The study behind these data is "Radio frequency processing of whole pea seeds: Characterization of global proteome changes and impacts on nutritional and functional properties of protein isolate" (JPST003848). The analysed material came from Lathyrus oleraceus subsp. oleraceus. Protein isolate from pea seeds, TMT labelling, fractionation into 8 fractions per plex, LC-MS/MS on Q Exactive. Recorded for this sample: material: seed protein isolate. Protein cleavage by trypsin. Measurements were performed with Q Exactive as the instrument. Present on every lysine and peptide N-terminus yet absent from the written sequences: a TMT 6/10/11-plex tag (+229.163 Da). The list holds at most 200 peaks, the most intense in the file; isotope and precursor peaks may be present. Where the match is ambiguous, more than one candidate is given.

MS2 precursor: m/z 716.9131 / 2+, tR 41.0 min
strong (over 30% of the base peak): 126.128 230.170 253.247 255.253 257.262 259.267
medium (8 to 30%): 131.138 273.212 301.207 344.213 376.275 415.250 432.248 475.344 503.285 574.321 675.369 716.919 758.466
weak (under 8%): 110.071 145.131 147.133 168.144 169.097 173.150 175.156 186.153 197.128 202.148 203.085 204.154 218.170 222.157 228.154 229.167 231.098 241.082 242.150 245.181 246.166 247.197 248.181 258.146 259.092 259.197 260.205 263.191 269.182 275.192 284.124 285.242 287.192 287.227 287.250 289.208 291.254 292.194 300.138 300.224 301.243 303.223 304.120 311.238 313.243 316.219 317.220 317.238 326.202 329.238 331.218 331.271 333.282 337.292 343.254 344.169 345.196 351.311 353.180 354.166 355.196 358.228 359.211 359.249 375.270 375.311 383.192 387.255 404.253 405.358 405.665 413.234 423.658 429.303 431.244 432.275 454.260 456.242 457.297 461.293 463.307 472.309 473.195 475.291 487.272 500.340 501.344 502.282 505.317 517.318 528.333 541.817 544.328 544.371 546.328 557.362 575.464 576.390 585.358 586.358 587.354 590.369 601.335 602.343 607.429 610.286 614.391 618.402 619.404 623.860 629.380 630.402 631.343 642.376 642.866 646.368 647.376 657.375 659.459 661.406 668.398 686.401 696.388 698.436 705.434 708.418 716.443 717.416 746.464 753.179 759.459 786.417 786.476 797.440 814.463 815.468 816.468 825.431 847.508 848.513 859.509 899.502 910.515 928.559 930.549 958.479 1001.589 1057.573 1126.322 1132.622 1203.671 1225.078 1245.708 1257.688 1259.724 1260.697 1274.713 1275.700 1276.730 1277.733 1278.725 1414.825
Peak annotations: {"376.275": "y1 +K", "475.344": "y2 +V", "590.369": "y3 +D", "661.406": "y4 +A", "758.466": "y5 +P", "859.509": "y6 +T", "930.549": "y7 +A", "1001.589": "y8 +A", "1132.622": "y9 +M", "301.207": "b1 +A", "432.248": "b2 +M", "503.285": "b3 +A", "574.321": "b4 +A", "675.369": "b5 +T", "958.479": "b8 +PAD", "359.249": "y1-NH3", "273.212": "a1", "404.253": "a2", "475.291": "a3", "546.328": "a4", "647.376": "a5", "716.919": "precursor^2", "284.124": "int(PAD)", "383.192": "int(PADV)", "230.170": "intact tag", "126.128": "reporter ion", "131.138": "reporter ion", "717.416": "precursor^2 M+1"}
Peptide call: AMAATPADVK [near certain, 99%]
PTMs: only the fixed ones; Chemical formula: C57[13C]8H111N13[15N]2O18S; Calculated mass: 1431.8161 Da; Mass error: -3.1 ppm; Share of listed intensity explained: 35%; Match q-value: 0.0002; Neutral mass: 1431.812 Da; Residues the ladder does not order: none